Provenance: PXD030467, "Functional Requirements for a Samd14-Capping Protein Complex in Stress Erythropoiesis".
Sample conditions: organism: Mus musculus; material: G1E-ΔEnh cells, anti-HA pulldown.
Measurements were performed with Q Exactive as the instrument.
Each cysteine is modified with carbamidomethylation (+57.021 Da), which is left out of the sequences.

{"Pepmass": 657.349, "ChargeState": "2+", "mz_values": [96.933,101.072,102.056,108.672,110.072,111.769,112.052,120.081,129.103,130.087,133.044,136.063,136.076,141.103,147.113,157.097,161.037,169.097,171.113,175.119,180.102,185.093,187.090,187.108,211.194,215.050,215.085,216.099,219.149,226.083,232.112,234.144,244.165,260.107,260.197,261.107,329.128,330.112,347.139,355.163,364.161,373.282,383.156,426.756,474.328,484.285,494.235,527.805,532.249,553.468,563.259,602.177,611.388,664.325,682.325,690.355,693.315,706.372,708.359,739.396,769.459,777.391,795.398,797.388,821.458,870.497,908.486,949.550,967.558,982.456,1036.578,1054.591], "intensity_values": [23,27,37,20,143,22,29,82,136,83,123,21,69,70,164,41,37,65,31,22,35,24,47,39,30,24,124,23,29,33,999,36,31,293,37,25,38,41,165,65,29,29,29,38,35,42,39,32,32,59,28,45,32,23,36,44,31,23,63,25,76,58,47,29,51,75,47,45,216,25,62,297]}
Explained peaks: y1 at 147.113, y2 at 260.197, y3 at 373.282, y4 at 474.328, y5 at 611.388, y7 at 769.459, y8 at 870.497, y9 at 967.558, y9(2+) at 484.285, y10 at 1054.591, y10(2+) at 527.805, b2 at 260.107, b3 at 347.139, y1-H2O at 129.103, y1-NH3 at 130.087, y8-H2O(2+) at 426.756, y9-H2O at 949.550, y10-H2O at 1036.578, b3-H2O at 329.128, a1 at 133.044, a2 at 232.112, int. SP-CO at 157.097, int. VS-H2O at 169.097, int. SP at 185.093, int. VS at 187.108, int. PTGTH at 494.235, immonium H at 110.072, b2+i at 261.107
Top candidate: CVSPTGTHTLLK, confident
Mods: only the fixed ones | Molecular formula: C56H96N16O18S | Explained intensity: 66% | Cleavages seen: 9 of 11 | Measured neutral mass: 1312.683 Da